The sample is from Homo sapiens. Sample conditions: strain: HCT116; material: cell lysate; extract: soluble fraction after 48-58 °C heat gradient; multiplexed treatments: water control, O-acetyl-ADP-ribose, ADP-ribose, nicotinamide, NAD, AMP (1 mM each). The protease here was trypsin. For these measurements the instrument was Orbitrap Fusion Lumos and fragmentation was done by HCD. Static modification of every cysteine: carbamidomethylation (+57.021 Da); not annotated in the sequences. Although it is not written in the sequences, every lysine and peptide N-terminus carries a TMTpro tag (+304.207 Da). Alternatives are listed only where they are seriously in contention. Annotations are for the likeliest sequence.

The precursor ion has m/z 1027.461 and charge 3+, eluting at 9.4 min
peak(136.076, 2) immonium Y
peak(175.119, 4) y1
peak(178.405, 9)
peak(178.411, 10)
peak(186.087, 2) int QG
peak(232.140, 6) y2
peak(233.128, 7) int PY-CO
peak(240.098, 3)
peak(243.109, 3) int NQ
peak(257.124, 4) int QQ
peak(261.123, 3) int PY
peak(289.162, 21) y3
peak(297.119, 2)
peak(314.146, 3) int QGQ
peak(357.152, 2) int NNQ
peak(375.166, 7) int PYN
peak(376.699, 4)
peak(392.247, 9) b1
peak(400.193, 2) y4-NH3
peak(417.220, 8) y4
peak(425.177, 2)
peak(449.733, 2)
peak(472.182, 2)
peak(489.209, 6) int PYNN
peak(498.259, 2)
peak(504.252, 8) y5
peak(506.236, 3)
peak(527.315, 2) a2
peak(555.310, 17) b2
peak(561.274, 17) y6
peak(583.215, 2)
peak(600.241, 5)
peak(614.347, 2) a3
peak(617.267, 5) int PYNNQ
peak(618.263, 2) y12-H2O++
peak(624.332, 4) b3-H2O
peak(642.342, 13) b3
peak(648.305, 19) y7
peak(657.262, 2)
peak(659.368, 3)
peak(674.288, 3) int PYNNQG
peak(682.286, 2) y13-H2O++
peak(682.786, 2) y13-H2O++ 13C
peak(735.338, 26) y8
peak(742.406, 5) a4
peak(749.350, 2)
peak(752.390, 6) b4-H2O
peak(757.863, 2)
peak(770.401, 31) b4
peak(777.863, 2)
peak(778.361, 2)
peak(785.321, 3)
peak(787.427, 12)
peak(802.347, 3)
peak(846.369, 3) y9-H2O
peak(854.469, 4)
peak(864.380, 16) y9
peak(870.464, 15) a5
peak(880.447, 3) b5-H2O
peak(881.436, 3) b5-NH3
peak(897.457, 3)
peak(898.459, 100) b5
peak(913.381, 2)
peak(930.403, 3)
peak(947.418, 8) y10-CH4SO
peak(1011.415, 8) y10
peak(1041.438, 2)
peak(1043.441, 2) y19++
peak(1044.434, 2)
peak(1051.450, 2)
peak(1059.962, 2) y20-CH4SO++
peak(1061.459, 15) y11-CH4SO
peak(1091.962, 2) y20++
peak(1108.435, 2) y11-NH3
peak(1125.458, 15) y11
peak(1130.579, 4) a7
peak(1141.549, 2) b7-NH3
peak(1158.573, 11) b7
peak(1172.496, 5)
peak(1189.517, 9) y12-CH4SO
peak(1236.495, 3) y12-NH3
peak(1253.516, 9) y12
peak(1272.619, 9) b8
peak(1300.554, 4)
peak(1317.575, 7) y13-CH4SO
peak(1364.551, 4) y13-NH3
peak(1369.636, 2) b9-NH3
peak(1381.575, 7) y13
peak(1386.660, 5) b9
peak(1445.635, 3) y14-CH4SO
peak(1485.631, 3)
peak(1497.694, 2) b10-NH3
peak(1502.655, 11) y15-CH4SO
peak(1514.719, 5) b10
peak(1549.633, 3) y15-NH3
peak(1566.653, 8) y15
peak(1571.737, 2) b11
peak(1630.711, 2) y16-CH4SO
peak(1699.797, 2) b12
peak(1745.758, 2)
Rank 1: SYSQQPYNNQGQQQNM(ox)ESSGSQGGR (prob. 0.99)
Mods: oxidation on M16
Molecular formula: C117[13C]7H191N39[15N]2O49S
Calculated monoisotopic mass: 3079.3611 Da
Bonds covered: 24 of 24
Protein match: TATA-binding protein-associated factor 2N (TAF15, Q92804)
Position in protein: 77-101
Cleavage: one end was not made by the enzyme